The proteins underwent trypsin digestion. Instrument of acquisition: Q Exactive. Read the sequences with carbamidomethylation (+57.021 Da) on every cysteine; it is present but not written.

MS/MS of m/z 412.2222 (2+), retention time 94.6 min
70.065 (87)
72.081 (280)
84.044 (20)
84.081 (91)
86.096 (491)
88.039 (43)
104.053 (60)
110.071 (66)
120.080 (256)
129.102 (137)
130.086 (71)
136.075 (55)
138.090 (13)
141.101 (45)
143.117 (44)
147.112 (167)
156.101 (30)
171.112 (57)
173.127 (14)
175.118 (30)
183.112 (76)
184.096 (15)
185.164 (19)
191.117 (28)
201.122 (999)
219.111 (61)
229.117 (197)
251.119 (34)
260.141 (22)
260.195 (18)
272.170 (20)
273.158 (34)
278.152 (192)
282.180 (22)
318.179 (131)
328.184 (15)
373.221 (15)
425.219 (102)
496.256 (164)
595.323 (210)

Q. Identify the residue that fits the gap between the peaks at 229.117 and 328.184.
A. The spacing of 99.067 matches valine (V), whose residue mass is 99.068.

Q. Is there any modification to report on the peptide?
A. No, there is none to report.

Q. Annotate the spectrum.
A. immonium V (72.081), immonium K-NH3 (84.081), immonium L/I (86.096), a1 (88.039), immonium M (104.053), immonium F (120.080), y1-H2O (129.102), y1-NH3 (130.086), internal VA-CO (143.117), y1 (147.112), internal VA (171.112), internal AF-CO (191.117), a2 (201.122), internal AF (219.111), b2 (229.117), y2-H2O (260.141), y2 (278.152), internal VAF (318.179), b3 (328.184), y3 (425.219), y4 (496.256), y5 (595.323)

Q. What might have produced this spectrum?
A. {"DLVAFMK": 0.99}

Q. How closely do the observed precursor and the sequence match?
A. Against the calculated m/z of 412.2228, the error is -1.4 ppm.

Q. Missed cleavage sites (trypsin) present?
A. No missed cleavages.

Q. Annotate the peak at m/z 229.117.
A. Assignment for m/z 229.117: b2, i.e. the first 2 residues (DL), charge 1+.